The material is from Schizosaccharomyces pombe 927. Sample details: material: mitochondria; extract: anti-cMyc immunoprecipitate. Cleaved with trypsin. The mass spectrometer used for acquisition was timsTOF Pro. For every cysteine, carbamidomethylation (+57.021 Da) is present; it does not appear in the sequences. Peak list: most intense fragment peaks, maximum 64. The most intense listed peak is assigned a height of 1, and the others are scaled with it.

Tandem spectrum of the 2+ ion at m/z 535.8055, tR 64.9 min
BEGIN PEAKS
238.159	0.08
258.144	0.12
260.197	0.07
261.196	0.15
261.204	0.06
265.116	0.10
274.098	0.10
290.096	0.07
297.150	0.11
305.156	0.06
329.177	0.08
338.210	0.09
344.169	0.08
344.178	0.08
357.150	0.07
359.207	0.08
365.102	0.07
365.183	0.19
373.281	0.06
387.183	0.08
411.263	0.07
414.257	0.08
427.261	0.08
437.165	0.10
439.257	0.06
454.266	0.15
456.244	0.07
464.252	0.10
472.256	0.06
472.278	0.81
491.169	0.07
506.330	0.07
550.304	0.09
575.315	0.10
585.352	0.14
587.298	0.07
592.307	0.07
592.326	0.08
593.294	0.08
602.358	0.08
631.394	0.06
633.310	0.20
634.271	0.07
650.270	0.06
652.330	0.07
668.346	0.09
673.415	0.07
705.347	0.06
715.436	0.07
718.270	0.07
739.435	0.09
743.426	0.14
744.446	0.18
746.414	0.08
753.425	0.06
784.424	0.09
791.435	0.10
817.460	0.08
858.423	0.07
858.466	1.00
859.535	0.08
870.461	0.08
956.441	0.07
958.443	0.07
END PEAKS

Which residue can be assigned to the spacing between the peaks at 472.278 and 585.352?
A difference of 113.074 is observed; it matches leucine or isoleucine (L/I), residue mass 113.084.

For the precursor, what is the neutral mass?
1069.596 Da = 2 × (m/z − 1.00728).

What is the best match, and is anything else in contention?
VIDASLPDIK
Match probability: 99%
Alternatives: none

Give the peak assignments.
y2+: 260.197
int(LPDI): 439.257
y4-H2O+: 454.266
y4+: 472.278
y5+: 585.352
y7+: 743.426
y8+: 858.466

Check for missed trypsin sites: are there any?
None were missed.

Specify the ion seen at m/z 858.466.
You are looking at y8+ at m/z 858.466, which corresponds to the last 8 residues (DASLPDIK), charge 1+.